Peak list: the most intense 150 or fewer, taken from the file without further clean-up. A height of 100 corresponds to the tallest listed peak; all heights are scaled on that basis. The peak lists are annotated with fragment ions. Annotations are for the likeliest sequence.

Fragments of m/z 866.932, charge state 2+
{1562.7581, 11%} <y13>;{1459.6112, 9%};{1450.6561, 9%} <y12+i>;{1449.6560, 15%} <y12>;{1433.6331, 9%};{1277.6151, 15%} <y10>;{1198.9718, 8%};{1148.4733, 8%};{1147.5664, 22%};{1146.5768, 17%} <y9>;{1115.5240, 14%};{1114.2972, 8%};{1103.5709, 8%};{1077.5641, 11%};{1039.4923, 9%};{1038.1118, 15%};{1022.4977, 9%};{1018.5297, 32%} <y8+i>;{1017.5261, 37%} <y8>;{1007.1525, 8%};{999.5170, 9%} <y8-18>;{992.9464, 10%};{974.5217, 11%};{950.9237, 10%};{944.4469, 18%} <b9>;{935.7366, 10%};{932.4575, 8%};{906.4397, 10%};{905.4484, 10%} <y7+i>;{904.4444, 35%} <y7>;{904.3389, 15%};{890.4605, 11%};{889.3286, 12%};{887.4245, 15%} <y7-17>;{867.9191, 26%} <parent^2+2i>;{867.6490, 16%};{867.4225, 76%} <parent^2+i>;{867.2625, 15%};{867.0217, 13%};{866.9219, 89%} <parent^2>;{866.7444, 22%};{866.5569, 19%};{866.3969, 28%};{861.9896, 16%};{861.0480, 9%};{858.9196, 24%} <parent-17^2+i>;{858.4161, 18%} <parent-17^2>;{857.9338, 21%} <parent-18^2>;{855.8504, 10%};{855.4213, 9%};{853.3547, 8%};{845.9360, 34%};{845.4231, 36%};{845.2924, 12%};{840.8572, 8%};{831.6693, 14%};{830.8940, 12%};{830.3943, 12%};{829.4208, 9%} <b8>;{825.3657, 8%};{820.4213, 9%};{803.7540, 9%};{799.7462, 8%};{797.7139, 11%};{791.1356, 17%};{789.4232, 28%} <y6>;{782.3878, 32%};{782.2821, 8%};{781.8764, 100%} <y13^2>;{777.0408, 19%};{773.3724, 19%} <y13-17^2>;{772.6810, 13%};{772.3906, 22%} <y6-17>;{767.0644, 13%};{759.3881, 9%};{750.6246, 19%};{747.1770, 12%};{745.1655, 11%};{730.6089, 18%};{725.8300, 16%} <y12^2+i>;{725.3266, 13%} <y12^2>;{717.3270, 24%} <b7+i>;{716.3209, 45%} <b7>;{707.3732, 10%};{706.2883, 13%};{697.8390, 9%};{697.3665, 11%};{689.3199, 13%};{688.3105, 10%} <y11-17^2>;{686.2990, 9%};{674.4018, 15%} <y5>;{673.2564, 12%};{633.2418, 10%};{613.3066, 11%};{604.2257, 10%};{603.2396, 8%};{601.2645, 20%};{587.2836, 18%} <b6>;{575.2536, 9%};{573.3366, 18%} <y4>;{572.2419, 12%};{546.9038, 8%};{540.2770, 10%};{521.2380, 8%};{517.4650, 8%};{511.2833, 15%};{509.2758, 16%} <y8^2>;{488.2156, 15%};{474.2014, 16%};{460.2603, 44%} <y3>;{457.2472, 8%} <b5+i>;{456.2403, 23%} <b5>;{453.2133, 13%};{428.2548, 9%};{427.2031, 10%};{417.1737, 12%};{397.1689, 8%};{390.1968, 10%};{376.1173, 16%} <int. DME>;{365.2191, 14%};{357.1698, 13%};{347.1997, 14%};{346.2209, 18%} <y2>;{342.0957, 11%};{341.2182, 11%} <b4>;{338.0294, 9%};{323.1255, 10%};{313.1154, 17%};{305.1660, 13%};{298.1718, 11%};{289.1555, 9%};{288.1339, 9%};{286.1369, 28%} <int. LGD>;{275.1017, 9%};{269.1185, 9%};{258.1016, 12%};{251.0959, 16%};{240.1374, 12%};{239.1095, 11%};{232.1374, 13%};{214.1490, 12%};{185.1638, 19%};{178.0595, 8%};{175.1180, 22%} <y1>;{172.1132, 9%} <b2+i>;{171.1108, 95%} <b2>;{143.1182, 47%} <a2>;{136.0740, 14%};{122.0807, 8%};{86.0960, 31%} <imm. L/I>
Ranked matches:
1) AVLGDMELDDTLNK[+43.0058]R 0.90
Mods: carbamylation on K14
Chemical formula: C71H121N21O27S
Theoretical neutral mass: 1731.8461 Da
Intensity explained: 47%
Bonds covered: 13 of 14
From protein: Phosphoesterase (hflC, I3R2N0)
Protein positions: 130-144
Organism: Haloferax mediterranei
Order not shown by the fragments: A1-V2

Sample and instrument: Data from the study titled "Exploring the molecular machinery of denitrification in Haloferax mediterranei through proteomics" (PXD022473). Source organism: Haloferax mediterranei ATCC 33500. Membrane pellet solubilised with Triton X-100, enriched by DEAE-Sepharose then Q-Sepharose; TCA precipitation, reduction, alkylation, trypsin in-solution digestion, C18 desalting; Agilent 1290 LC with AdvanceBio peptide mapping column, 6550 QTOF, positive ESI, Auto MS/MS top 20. Recorded for this sample: strain: R-4 (ATCC 33500); material: membrane fraction (detergent micelles); genotype: wild type; treatment: anaerobic with 50 mM nitrate (denitrifying); time: 6 days anaerobic incubation; medium: 20% salt water with 0.5% yeast extract; extract: Triton X-100 solubilised membrane proteins; method: reversed-phase peptide LC, positive ESI QTOF, Auto MS/MS. Cleavage enzyme: trypsin. Fragmentation mode: CID.